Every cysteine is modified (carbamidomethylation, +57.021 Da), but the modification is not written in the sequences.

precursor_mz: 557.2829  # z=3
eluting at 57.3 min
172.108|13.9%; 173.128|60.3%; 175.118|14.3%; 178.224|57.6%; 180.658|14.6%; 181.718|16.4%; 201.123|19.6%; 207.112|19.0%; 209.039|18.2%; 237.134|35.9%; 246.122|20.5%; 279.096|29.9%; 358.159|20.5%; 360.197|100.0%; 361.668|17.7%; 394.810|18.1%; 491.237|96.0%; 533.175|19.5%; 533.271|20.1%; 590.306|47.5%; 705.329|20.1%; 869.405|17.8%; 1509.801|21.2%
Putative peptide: AYAGLGIGVYDVMGAGR
Estimated confidence: 90%
Could also be: none
Precursor mass error: -1.5 ppm | Measured neutral mass: 1668.827 Da
Ions assigned: 175.12: y1 | 207.11: a2 | 246.12: y5++ | 279.10: int YD | 360.20: y4 | 491.24: y5 | 533.27: b6 | 590.31: y6 | 705.33: y7

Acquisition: The biological source of the sample is Mycolicibacterium smegmatis. Experimental condition: material: cells; genotype: ApeB-FLAG; treatment: anhydrotetracycline induction; dose: 10 ng/mL anhydrotetracycline; time: stationary phase (24 h); medium: Middlebrook 7H9 with 0.2% glycerol and 0.05% Tween 80; extract: anti-FLAG immunoprecipitation eluate. For digestion, trypsin was used. The peptide ions were fragmented by HCD; the mass spectrometer was Orbitrap Fusion Lumos.